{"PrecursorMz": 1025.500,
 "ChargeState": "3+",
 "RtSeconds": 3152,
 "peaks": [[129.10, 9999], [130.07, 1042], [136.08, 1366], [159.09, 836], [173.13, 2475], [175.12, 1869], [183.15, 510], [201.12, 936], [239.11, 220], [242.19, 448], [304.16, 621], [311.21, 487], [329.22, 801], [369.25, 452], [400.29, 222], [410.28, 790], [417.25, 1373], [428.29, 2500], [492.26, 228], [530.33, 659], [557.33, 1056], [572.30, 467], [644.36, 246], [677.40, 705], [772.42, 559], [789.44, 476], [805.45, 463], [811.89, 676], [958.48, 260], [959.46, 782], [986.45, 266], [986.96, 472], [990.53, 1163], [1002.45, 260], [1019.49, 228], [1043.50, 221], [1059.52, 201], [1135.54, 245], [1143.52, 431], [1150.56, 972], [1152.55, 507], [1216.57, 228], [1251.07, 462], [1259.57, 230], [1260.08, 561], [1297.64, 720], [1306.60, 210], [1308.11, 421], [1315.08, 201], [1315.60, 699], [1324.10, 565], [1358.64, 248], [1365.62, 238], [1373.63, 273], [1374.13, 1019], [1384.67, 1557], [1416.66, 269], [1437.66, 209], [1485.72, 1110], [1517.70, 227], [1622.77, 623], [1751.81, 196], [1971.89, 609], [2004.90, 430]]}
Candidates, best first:
1. SLKVESGAW[+31.9898]IGYEHTSFC[+57.0215]GQQFILER [strong]
Molecular formula: C137H204N36O43S
Calculated mass: 3073.4604 Da
Bond coverage: 20 of 25
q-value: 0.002
Protein: Beta-crystallin A3 (CRYBA1, P05813)
Taxon: Homo sapiens
Measured neutral mass: 3073.478 Da
Residues the ladder does not order: S1-L2, G7-A8, W9-I10, G11-Y12, G19-Q20
Fragment annotation: 175.12 -> y1+, 304.16 -> y2+, 417.25 -> y3+, 530.33 -> y4+, 677.40 -> y5+, 805.45 -> y6+, 990.53 -> y8+, 1150.56 -> y9+, 1297.64 -> y10+, 1384.67 -> y11+, 1485.72 -> y12+, 1622.77 -> y13+, 811.89 -> y13++, 1751.81 -> y14+, 1971.89 -> y16+, 986.45 -> y16++, 1259.57 -> y21++, 1324.10 -> y22++, 1373.63 -> y23++, 1437.66 -> y24++, 201.12 -> b2+, 329.22 -> b3+, 428.29 -> b4+, 557.33 -> b5+, 644.36 -> b6+, 772.42 -> b8+, 1143.52 -> y18-NH3++, 1251.07 -> y21-NH3++, 1315.08 -> y22-H2O++, 311.21 -> b3-H2O+, 410.28 -> b4-H2O+, 173.13 -> a2+, 400.29 -> a4+, 1019.49 -> parent-H2O+++, 239.11 -> HT internal, 242.19 -> LK internal, 136.08 -> imm Y, 159.09 -> imm W, 986.96 -> y16++ isotope

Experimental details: The material is from Homo sapiens. Lens regions homogenized and split into water-soluble, urea-soluble and urea-insoluble fractions; reduced, alkylated, trypsin-digested, STAGE-tip cleaned; nanoLC C18 90-min gradient, Q Exactive Plus, data-dependent HCD MS/MS. Conditions of this sample: material: lens fiber cells; extract: urea-insoluble fraction; lens region: outer nucleus. Protein digestion was performed with trypsin. The experiment used HCD for fragmentation.